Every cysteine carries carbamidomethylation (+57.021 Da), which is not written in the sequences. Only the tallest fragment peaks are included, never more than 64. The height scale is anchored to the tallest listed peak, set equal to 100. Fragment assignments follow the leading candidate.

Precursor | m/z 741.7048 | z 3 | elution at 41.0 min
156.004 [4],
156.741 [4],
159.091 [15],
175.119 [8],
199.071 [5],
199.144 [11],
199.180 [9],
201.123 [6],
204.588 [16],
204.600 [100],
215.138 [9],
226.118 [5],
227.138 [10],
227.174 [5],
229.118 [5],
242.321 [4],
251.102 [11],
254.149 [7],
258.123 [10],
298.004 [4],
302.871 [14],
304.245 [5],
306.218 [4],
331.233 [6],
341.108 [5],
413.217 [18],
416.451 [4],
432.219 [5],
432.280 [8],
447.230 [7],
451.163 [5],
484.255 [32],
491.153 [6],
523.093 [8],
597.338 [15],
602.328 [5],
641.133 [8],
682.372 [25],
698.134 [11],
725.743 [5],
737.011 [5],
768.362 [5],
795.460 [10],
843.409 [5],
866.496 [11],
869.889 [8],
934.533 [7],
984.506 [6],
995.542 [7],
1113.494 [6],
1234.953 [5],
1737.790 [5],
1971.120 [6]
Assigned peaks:
331.233 y3
432.280 y4
682.372 y6
795.460 y7
866.496 y8
995.542 y9
227.138 b2
413.217 b3
484.255 b4
597.338 b5
199.144 a2
159.091 imm W
Suggested sequence: (+42.01)-LAWALIEDNCEALSYTAIK
Probability: 0.90
Mods: acetylation on the N-terminus; Chemical formula: C100H155N23O32S; Error: -0.2 ppm; Protein match: Titin (Ttn, A2ASS6); Location: 29886-29904; Protein's organism: Mus musculus; Neutral mass: 2222.093 Da

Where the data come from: Organism(s): Mus musculus. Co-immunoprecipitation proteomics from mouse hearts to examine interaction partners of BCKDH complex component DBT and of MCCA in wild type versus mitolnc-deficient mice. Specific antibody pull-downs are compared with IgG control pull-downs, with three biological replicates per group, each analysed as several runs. Experimental condition: genotype: wild type; treatment: anti-MCCA antibody pull-down. The protease used was trypsin. These are HCD spectra acquired on Q Exactive.